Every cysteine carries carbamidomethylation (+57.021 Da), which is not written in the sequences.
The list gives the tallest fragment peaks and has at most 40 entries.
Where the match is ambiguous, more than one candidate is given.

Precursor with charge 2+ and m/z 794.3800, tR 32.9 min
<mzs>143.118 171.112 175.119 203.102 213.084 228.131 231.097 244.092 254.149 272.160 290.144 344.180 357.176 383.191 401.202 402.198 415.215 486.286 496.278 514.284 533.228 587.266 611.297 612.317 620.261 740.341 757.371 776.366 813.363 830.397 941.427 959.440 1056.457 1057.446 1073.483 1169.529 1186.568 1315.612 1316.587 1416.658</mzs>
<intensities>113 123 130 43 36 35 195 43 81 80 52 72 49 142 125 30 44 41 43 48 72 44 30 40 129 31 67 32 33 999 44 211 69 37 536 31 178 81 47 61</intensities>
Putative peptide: AVTELNEPLSNEDR selected as M+1 [90%]
Mods: none | Monoisotopic mass: 1585.7584 Da | Matched intensity: 90% | Neutral mass: 1586.745 Da (M+1 peak) | Residues the ladder does not order: A1-V2, P8-L9, N11-E12
Identified fragments: 175.12 = y1 +R | 290.14 = y2 +D | 533.23 = y4 +NE | 620.26 = y5 +S | 830.40 = y7 +PL | 959.44 = y8 +E | 1073.48 = y9 +N | 1186.57 = y10 +L | 1315.61 = y11 +E | 1416.66 = y12 +T | 171.11 = b2 +AV | 272.16 = b3 +T | 401.20 = b4 +E | 514.28 = b5 +L | 757.37 = b7 +NE | 941.43 = y8-18 | 1056.46 = y9-17 | 254.15 = b3-18 | 383.19 = b4-18 | 496.28 = b5-18 | 611.30 = b6-17 | 740.34 = b7-17 | 143.12 = a2 | 203.10 = int(TE-28) | 228.13 = int(LN) | 231.10 = int(TE) | 244.09 = int(NE) | 344.18 = int(TEL) | 357.18 = int(ELN)

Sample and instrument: The sample was obtained from Homo sapiens. The peptides result from digestion with trypsin. Fragmentation type: HCD.